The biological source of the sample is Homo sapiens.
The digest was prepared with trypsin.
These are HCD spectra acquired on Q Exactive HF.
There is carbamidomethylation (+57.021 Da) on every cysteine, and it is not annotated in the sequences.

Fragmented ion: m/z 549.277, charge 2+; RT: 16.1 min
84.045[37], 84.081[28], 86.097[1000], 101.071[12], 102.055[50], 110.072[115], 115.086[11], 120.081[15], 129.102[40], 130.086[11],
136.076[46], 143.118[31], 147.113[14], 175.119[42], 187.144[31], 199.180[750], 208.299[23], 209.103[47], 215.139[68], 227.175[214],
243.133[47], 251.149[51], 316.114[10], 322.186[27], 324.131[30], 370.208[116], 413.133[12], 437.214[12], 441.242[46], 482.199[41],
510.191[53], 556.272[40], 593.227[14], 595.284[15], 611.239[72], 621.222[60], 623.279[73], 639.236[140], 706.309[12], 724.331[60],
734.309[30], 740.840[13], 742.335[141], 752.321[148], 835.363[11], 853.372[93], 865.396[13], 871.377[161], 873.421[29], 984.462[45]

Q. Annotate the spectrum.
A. 370.208 y3 +HLT | 441.242 y4 +A | 556.272 y5 +D | 742.335 y7 +GE | 871.377 y8 +E | 984.462 y9 +L | 227.175 b2 +LL | 865.396 b8 | 102.055 y1-H2O | 215.139 y2-H2O | 724.331 y7-H2O | 853.372 y8-H2O | 199.180 a2 | 209.103 int(AH) | 243.133 int(LE) | 251.149 int(HL) | 316.114 int(EGE) | 322.186 int(AHL) | 324.131 int(DAH) | 437.214 int(DAHL) | 84.045 imm(E-H2O) | 86.097 imm(L/I) | 110.072 imm(H)

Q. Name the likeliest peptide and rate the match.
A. LLEGEDAHLT [99%]

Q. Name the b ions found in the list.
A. b2 and b8.

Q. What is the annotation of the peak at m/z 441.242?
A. You are looking at y4 at m/z 441.242, which corresponds to the last 4 residues (AHLT), charge 1+.